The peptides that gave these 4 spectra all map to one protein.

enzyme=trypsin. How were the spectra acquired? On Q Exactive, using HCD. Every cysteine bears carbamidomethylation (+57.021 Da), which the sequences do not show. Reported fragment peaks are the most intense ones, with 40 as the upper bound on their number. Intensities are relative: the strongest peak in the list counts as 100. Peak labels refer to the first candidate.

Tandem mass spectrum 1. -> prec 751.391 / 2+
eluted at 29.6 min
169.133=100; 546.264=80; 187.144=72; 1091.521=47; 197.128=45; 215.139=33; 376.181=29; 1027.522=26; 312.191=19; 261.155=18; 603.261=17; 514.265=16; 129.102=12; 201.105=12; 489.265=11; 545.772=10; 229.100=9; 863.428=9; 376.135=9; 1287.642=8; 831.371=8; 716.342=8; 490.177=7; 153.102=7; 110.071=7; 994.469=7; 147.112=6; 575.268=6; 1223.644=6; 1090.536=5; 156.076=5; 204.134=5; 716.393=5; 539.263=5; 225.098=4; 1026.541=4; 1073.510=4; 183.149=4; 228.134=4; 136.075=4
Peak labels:
ion	m/z
y1 +K	147.112
y2 +G	204.134
y3 +G	261.155
y4 +N[Deamidated]	376.181
y5 +I	489.265
y7 +NI	716.393
y8 +M[Oxidation]	863.428
y9 +M	994.469
y10 +P	1091.521
y10++	546.264
y12 +PV	1287.642
b2 +TL	215.139
b3 +P	312.191
y1-H2O	129.102
y10-CH4SO	1027.522
y10-CH4SO++	514.265
y12-CH4SO	1223.644
b2-H2O	197.128
a2	187.144
internal PM-CO	201.105
internal NI	228.134
internal PM	229.100
internal PMM[Oxidation]	376.135
internal PMM[Oxidation]N	490.177
internal PMM[Oxidation]NI	603.261
internal PMM[Oxidation]NII	716.342
Ranked matches:
* TLPVPMM[Oxidation]NIIN[Deamidated]GGK (0.95)

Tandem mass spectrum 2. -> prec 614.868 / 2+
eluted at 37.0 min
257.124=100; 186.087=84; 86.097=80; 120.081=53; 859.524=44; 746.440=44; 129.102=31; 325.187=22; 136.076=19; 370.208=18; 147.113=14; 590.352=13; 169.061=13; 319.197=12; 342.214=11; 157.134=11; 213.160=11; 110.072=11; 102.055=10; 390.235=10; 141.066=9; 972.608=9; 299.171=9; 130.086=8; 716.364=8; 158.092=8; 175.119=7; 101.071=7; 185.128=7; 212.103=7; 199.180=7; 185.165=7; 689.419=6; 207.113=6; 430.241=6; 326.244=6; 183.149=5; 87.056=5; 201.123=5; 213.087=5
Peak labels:
ion	m/z
y1 +K	147.113
y3 +TA	319.197
y4 +A	390.235
y6 +SL	590.352
y7 +V	689.419
y8 +G	746.440
y9 +L	859.524
y10 +I	972.608
b2 +AN	186.087
b3 +A	257.124
b4 +I	370.208
y1-H2O	129.102
y1-NH3	130.086
y2-NH3	201.123
b2-NH3	169.061
a2	158.092
a4	342.214
internal AI-CO	157.134
internal AI	185.128
internal NAI	299.171
immonium L/I	86.097
immonium N	87.056
Ranked matches:
* ANAILGVSLATAK (0.99)

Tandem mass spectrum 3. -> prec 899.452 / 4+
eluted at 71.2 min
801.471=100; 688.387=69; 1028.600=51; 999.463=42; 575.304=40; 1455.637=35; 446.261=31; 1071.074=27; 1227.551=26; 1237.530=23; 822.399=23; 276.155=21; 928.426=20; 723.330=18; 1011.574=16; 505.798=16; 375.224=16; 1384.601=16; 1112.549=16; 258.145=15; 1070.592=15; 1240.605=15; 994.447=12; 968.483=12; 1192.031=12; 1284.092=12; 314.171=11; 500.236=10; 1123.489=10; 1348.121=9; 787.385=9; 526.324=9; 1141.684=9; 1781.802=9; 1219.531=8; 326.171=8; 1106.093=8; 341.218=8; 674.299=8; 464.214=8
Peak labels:
ion	m/z
y2 +EK	276.155
y3 +V	375.224
y4 +A	446.261
y5 +E	575.304
y6 +L	688.387
y7 +I	801.471
y9 +QV	1028.600
y10 +I	1141.684
y20++	1106.093
b4	464.214
b7 +STA	723.330
b8 +V	822.399
b10 +GD	994.447
b11 +E	1123.489
b13 +GG	1237.530
b14 +F	1384.601
b15 +A	1455.637
b23++	1192.031
b24++ +A	1227.551
b25++ +I	1284.092
b26++ +Q	1348.121
y2-H2O	258.145
y9-NH3	1011.574
y9-H2O++	505.798
b13-H2O	1219.531
internal EAI	314.171
internal PN[Deamidated]L	326.171
internal IQV	341.218
Ranked matches:
* DKGYSTAVGDEGGFAPN[Deamidated]LKTDEEAIQVILEAVEK (0.85)

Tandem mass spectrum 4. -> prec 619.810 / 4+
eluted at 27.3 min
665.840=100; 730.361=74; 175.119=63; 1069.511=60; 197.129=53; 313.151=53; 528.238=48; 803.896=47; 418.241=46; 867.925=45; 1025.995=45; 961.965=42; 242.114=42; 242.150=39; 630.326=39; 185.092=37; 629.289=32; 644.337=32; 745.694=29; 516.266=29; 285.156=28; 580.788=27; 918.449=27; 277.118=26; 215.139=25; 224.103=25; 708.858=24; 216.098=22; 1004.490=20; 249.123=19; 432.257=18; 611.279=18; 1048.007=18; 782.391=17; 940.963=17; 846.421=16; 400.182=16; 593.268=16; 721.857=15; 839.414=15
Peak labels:
ion	m/z
y1 +R	175.119
y3 +KN[Deamidated]	418.241
y8++	516.266
y9++ +E	580.788
y10++ +V	630.326
y11++ +A	665.840
y12++ +E	730.361
y13++ +F	803.896
y14++ +A	839.414
y15++ +G	867.925
y17++ +ST	961.965
y19++ +GA	1025.995
y20++ +S	1069.511
y21+++ +P	745.694
b3 +AAV	242.150
internal PS	185.092
internal VP	197.129
internal SGA	216.098
internal PSG-H2O	224.103
internal PSG	242.114
internal FE-CO	249.123
internal FE	277.118
internal PSGA	313.151
internal PSGAS	400.182
Ranked matches:
* AAVPSGASTGAFEAVELRDNDKN[Deamidated]R (0.90)

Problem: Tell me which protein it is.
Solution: Enolase (eno, A3DBQ5, Acetivibrio thermocellus).

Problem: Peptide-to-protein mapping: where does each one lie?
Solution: AAVPSGASTGAFEAVELRDNDKNR (38-61), ANAILGVSLATAK (111-123), TLPVPMMNIINGGK (144-157), DKGYSTAVGDEGGFAPNLKTDEEAIQVILEAVEK (198-231).

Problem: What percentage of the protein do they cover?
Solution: 20% of the sequence (85 out of 433 residues).